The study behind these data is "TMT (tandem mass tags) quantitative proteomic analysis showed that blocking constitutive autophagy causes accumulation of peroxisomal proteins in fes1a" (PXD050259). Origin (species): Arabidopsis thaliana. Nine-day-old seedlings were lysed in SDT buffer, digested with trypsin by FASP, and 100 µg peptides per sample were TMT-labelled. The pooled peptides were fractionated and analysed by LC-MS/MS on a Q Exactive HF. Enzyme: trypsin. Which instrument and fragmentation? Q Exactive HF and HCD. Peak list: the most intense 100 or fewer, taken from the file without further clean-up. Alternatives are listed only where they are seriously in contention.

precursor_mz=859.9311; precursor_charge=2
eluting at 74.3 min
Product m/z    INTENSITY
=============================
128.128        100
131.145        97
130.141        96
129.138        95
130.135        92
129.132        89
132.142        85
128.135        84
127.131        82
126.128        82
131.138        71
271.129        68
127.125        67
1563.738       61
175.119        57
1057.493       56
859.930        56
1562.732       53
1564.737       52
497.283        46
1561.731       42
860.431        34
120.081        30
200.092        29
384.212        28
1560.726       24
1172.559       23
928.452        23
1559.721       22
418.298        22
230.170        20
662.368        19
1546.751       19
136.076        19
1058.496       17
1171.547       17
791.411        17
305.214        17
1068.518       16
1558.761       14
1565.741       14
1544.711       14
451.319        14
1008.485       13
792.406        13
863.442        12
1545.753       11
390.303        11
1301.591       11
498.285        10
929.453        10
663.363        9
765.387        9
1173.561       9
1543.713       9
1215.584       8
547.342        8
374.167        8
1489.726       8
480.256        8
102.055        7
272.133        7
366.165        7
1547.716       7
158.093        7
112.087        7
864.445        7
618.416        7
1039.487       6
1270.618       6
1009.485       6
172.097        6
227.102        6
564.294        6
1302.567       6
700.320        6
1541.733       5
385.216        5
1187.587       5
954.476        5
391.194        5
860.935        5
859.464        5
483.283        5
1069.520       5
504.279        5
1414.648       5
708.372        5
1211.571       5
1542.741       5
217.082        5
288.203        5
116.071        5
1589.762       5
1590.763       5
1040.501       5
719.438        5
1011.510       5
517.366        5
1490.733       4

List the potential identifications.
1. (+304.21)-LEDEYGGFLSER [firm]

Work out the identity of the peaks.
102.06 (immonium E) | 112.09 (immonium R-17) | 120.08 (immonium F) | 126.13 (reporter ion) | 127.13 (reporter ion) | 127.13 (reporter ion) | 128.13 (reporter ion) | 128.14 (reporter ion) | 129.13 (reporter ion) | 129.14 (reporter ion) | 130.14 (reporter ion) | 130.14 (reporter ion) | 131.14 (reporter ion) | 131.15 (reporter ion) | 132.14 (reporter ion) | 136.08 (immonium Y) | 158.09 (y1-17) | 175.12 (y1) | 305.21 (tag ion) | 374.17 (y3-17) | 390.30 (a1) | 391.19 (y3) | 418.30 (b1) | 504.28 (y4) | 547.34 (b2) | 662.37 (b3) | 708.37 (y6) | 765.39 (y7) | 791.41 (b4) | 859.93 (prec^2) | 860.43 (prec^2 13C) | 860.94 (prec^2 13C2) | 928.45 (y8) | 929.45 (y8 13C) | 954.48 (b5) | 1039.49 (y9-18) | 1057.49 (y9) | 1058.50 (y9 13C) | 1068.52 (b7) | 1069.52 (b7 13C) | 1187.59 (a8) | 1215.58 (b8)

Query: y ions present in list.
y1, y3, y4, y6, y7, y8 and y9.

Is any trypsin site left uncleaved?
None present.